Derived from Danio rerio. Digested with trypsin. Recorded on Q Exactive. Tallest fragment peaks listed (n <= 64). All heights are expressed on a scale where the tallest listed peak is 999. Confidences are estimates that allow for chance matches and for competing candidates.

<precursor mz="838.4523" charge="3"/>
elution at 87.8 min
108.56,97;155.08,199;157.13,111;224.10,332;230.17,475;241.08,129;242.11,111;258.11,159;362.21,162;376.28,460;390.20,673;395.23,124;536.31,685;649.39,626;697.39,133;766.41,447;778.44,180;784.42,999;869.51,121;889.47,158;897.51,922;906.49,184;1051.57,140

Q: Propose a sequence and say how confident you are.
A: [TMT6plex]-C[Carbamidomethyl]PPLSLPGSVQELQELC[Carbamidomethyl]K[TMT6plex]
Reliability: very high

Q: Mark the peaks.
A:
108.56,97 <?>;155.08,199 <int. PG>;157.13,111 <?>;224.10,332 <int. PGS-H2O>;230.17,475 <tag ion>;241.08,129 <?>;242.11,111 <int. PGS>;258.11,159 <int. QE>;362.21,162 <a1>;376.28,460 <y1>;390.20,673 <b1>;395.23,124 <int. PPLS>;536.31,685 <y2>;649.39,626 <y3>;697.39,133 <b4>;766.41,447 <b5-H2O>;778.44,180 <y4>;784.42,999 <b5>;869.51,121 <a6>;889.47,158 <y5-NH3>;897.51,922 <b6>;906.49,184 <y5>;1051.57,140 <b8>

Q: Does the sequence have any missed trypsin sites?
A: No missed cleavages.

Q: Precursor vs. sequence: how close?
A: Calculated m/z 838.4551 implies an error of -3.4 ppm.